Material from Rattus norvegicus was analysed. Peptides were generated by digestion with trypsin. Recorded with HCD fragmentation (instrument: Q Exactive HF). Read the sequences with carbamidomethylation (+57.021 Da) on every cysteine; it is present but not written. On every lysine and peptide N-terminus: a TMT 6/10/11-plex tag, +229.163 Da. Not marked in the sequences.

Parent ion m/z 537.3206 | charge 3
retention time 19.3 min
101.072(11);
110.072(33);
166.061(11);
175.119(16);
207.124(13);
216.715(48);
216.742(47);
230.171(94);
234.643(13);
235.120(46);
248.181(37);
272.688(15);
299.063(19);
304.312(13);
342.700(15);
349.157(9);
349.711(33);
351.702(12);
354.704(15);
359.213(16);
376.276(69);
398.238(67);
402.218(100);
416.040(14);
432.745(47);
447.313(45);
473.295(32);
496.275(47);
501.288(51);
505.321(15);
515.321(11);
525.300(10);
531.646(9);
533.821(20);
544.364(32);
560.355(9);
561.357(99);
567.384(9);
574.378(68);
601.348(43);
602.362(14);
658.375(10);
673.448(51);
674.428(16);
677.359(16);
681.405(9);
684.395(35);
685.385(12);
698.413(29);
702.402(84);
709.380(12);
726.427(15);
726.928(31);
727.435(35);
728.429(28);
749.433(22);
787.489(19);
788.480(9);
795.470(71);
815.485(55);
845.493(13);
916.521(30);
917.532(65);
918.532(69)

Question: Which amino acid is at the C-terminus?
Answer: K = lysine.

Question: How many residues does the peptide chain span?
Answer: Its length is 11 residues.

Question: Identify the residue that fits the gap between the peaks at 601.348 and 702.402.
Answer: The distance between the peaks is 101.054, which fits the residue mass of threonine (T), 101.048.

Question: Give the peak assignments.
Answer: 376.28 = y1+, 447.31 = y2+, 561.36 = y3+, 698.41 = y4+, 349.71 = y4++, 795.47 = y5+, 398.24 = y5++, 473.30 = b3+, 601.35 = b4+, 702.40 = b5+, 815.49 = b6+, 525.30 = b8++, 684.40 = b5-H2O+, 787.49 = a6+, 531.65 = precursor-NH3+++, 101.07 = immonium Q, 110.07 = immonium H, 230.17 = whole tag

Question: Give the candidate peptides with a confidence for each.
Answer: SGVQTLPHNAK (99%)

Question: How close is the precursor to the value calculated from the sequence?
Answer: With a calculated m/z of 537.3191, the error comes to +2.9 ppm.

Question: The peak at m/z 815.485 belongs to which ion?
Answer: What appears at m/z 815.485 is b6+, namely the first 6 residues (SGVQTL), charge 1+.

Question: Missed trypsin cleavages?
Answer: None present.

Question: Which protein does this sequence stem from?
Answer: dolichyl-phosphate-mannose--protein mannosyltransferase (Tmtc1, A0ABK0LJ67), residues 534 to 544 (shared; other genes: 1).